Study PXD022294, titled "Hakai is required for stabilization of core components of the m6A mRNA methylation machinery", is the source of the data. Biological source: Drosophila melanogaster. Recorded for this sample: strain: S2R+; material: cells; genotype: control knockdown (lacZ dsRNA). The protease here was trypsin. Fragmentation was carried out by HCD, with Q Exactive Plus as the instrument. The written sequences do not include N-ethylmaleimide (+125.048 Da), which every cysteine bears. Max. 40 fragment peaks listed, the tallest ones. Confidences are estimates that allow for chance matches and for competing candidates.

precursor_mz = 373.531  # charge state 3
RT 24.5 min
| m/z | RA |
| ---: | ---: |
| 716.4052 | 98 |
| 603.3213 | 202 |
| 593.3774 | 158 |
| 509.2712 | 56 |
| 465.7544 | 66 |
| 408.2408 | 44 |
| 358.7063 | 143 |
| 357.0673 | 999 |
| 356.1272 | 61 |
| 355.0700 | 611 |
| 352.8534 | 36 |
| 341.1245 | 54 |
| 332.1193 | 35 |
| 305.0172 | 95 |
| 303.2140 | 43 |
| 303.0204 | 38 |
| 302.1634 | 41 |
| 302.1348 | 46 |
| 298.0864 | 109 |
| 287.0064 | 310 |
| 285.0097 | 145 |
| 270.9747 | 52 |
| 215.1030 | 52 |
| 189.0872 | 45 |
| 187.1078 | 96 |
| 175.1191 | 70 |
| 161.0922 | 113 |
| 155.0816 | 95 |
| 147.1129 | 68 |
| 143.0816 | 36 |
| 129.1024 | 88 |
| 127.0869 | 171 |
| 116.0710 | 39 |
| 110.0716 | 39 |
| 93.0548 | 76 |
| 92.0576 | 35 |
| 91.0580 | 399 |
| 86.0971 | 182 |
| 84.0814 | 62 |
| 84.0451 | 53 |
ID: TSDVIGNEKR
Chance of being right: 99%
Intensity explained: 25%
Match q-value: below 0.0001
Measured neutral mass: 1117.571 Da
Order not shown by the fragments: G6-E8
Peak assignments:
84.0451	Imm-E-H2O
84.0814	Imm-K-NH3
86.0971	Imm-L/I
161.0922	a2
175.1191	y1
189.0872	b2
302.1348	internal SDV
302.1634	y5++
303.2140	y2
358.7063	y6++
408.2408	y7++
465.7544	y8++
509.2712	y9++
603.3213	y5
716.4052	y6